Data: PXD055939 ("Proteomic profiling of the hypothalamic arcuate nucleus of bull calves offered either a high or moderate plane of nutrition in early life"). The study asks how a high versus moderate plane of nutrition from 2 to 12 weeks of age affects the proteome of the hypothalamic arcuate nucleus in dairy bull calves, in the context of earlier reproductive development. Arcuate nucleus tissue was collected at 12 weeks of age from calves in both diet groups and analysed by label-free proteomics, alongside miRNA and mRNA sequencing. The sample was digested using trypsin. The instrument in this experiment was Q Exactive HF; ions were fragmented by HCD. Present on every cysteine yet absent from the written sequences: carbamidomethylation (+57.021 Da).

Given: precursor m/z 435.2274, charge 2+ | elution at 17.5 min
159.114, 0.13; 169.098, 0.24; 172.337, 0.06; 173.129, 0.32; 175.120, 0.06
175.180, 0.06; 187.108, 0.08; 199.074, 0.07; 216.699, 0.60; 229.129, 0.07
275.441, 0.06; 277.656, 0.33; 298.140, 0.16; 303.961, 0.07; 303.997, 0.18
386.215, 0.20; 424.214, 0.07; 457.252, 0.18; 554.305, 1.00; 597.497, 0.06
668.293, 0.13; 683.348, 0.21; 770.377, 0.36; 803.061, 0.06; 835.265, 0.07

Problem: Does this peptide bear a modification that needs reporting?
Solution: No modifications to list.

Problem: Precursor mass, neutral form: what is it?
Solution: 868.440 Da; that is (m/z − 1.00728) times 2.

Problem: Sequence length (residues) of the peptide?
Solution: Residue count: 9.

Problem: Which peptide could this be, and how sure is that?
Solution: VSEPAGGPR
Posterior probability: 99%
Lower-ranked matches: none

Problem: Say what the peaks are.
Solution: y6 = 554.31 | y8 = 770.38 | y6^2+ = 277.66 | b2-H2O = 169.10 | y7 = 683.35 | y4 = 386.22 | y5 = 457.25 | b3-H2O = 298.14 | a2 = 159.11 | b2 = 187.11 | y5^2+ = 229.13 | y1 = 175.12

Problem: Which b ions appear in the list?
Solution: b2.